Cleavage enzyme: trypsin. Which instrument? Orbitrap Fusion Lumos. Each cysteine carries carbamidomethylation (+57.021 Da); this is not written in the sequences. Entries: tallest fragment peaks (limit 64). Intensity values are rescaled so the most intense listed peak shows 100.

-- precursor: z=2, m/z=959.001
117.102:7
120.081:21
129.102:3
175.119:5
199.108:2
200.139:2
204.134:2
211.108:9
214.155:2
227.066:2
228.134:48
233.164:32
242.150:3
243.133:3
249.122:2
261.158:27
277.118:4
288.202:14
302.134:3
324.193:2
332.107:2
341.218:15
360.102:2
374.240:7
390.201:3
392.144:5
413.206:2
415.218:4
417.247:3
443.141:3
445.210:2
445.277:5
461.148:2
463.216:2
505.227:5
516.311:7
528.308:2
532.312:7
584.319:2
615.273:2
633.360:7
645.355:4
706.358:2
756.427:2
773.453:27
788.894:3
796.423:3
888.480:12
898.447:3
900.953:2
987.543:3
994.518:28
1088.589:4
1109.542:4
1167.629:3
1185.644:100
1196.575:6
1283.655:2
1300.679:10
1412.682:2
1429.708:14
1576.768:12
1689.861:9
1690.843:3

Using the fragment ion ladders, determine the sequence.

The precursor sits at m/z 959.001 with charge 2+, so the neutral mass is 1915.987 Da.

y series, C-terminal residue first, counted from water plus a proton (19.018):
y1 175.119: +156.101 = R
y2 288.202: +113.083 = L/I
y3 417.247: +129.045 = E
y4 516.311: +99.064 = V
y5 645.355: +129.044 = E
y6 773.453: +128.098 = K
y7 888.480: +115.027 = D
y8 987.543: +99.063 = V
y9 1088.589: +101.046 = T
y10 1185.644: +97.055 = P
y11 1300.679: +115.035 = D
y12 1429.708: +129.029 = E
y13 1576.768: +147.060 = F
y14 1689.861: +113.093 = L/I
From the last y ion to the intact peptide (MH+): 227.13 = a gap that may be A + R, or L/I + N, or Q + V (this step gives no order)

Beginning at a proton (1.007), read the b ions from the N-terminus:
b2 228.134: +227.127 = a gap that may be A + R, or L/I + N, or Q + V (this step gives no order)
b3 341.218: +113.084 = L/I

These singly charged ions give only part of the sequence: <gap 227.127>LFEDPTVDKEVELR. Mass does not tell L from I, so L stands for either.

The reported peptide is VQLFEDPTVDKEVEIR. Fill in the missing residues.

The gap of 227.127 is VQ, calculated 227.127.
Peptide mass: 1915.989 Da (calculated).

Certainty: 99%
Interpreted peaks:
y1+	175.119
y2+	288.202
y3+	417.247
y4+	516.311
y5+	645.355
y6+	773.453
y7+	888.480
y8+	987.543
y9+	1088.589
y10+	1185.644
y11+	1300.679
y12+	1429.708
y13+	1576.768
y13++	788.894
y14+	1689.861
b2+	228.134
b3+	341.218
y6-NH3+	756.427
y10-H2O+	1167.629
y10-H2O++	584.319
y11-NH3+	1283.655
y12-NH3+	1412.682
y12-H2O++	706.358
y15-NH3++	900.953
b2-NH3+	211.108
b3-NH3+	324.193
a2+	200.139
int. PT	199.108
int. QL-CO	214.155
int. LF-CO	233.164
int. QL	242.150
int. EI	243.133
int. FE-CO	249.122
int. LF	261.158
int. FE	277.118
int. LFE	390.201
int. FED	392.144
int. LFED	505.227
immonium F	120.081